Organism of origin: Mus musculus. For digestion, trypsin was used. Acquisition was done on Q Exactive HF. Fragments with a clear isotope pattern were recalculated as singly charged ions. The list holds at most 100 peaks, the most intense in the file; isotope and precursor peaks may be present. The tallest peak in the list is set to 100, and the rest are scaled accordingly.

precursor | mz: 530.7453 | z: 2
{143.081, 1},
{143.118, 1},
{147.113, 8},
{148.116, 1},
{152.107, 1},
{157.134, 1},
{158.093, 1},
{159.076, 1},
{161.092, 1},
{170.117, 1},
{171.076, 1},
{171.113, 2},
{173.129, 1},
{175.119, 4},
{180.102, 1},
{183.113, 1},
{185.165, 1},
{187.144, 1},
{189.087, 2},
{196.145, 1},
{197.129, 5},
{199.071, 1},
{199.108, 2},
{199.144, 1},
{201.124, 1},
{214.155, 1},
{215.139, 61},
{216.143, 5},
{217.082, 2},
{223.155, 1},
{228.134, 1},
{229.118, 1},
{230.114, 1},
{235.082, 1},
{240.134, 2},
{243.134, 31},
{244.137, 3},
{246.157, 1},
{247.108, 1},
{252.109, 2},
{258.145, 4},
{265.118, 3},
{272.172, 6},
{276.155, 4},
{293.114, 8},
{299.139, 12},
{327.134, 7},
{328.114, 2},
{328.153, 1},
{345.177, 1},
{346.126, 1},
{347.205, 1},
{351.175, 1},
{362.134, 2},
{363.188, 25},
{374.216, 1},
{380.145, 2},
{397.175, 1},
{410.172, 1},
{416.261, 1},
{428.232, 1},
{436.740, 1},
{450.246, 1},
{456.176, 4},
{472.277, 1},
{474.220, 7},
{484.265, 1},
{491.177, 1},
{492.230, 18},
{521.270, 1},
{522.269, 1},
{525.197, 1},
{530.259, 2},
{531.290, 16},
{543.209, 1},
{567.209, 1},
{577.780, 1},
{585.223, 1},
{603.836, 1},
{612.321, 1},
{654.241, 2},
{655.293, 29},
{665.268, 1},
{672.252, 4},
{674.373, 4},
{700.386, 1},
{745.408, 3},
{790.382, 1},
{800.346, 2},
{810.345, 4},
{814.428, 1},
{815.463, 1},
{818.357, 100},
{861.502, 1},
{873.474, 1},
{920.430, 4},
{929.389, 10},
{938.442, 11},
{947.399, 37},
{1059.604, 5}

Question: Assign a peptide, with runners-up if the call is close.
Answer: LEYYESEK - 0.99

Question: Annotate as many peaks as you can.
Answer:
ion	m/z
y1	147.113
y2	276.155
y3	363.188
y4	492.230
y5	655.293
y5^2	328.153
y6	818.357
y7	947.399
b2	243.134
y2-H2O	258.145
y3-H2O	345.177
y4-H2O	474.220
y6-H2O	800.346
y7-H2O	929.389
a2	215.139
internal ES-CO	189.087
internal ES-H2O	199.071
internal ES	217.082
internal EY-CO	265.118
internal EY	293.114
internal YY-CO	299.139
internal YY	327.134
internal ESE-H2O	328.114
internal ESE	346.126
internal YES-H2O	362.134
internal YES	380.145
internal EYY	456.176
internal YYES	543.209
internal EYYE	585.223
y1 M+1	148.116
a2 M+1	216.143
b2 M+1	244.137

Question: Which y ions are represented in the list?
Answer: y1, y2, y3, y4, y5, y6 and y7.

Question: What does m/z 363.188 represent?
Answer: The ion y3 gives the peak at m/z 363.188; it corresponds to the last 3 residues (SEK), charge 1+.

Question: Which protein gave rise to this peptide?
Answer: Insulin receptor substrate 2 (Irs2, P81122), residues 73 to 80.

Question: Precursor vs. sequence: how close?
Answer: From the calculated m/z, 530.7453, an error of 0.0 ppm follows.